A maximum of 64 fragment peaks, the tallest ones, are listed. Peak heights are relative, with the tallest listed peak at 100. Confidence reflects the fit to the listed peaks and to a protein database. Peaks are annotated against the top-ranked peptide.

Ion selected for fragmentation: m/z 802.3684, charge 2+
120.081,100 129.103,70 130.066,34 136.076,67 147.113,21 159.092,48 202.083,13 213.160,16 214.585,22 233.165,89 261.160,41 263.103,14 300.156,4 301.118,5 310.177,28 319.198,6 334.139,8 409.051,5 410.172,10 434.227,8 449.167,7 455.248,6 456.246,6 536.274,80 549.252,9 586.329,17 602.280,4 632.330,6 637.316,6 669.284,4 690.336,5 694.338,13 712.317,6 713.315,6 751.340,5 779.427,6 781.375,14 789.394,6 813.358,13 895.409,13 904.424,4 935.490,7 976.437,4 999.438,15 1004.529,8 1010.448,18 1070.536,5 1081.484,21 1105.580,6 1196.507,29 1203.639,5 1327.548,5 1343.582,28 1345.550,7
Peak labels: 120.081 = immonium F, 233.165 = a2, 536.274 = y4, 129.103 = y1-18, 136.076 = immonium Y, 261.160 = b2, 1196.507 = y11, 1343.582 = y12, 310.177 = y2, 1081.484 = y10, 147.113 = y1, 1010.448 = y9, 781.375 = y7, 263.103 = internal FD, 895.409 = y8, 202.083 = internal NS, 694.338 = y6, 410.172 = internal FFD, 334.139 = internal FDA, 449.167 = internal FDAD, 637.316 = y5
ID: LFFDADNSGTPEYK
Estimated probability: 99%
Modifications: none; Share of listed intensity explained: 69%; Cleavages seen: 11 of 13; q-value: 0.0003; Neutral mass: 1602.722 Da

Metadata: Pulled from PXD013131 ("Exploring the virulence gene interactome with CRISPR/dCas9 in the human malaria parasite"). Sample organism: Plasmodium falciparum 3D7. The sample: strain: 3D7. The peptides come from proteins digested with trypsin. Measured on Q Exactive HF-X (HCD).